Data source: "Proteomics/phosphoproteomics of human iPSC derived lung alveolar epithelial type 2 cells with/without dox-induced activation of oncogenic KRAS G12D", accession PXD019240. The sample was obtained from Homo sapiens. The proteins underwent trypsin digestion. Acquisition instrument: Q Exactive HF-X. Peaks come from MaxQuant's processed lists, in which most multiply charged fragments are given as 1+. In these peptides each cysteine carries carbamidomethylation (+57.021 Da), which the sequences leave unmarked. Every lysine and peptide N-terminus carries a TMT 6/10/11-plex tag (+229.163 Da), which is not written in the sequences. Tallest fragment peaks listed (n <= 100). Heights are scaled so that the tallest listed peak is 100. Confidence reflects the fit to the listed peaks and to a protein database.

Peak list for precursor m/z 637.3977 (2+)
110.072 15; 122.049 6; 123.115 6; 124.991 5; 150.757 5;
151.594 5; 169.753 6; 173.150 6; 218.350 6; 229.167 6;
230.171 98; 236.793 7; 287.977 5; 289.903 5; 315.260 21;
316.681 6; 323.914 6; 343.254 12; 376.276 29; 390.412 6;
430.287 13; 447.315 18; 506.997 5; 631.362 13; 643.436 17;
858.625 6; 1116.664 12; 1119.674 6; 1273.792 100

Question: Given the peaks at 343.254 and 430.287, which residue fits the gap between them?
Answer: Gap: 87.033 | Match: serine (S) | Residue mass: 87.032

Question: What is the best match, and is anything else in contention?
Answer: ISSNPVAK, probability 98%

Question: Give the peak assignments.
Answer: 1273.792 (prec) | 230.171 (cleaved tag) | 376.276 (y1) | 315.260 (a1) | 447.315 (y2) | 643.436 (y4) | 631.362 (b4) | 430.287 (b2) | 343.254 (b1)

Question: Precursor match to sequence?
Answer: Theoretical m/z 637.3976; mass error +0.1 ppm.

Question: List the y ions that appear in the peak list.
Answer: y1, y2 and y4.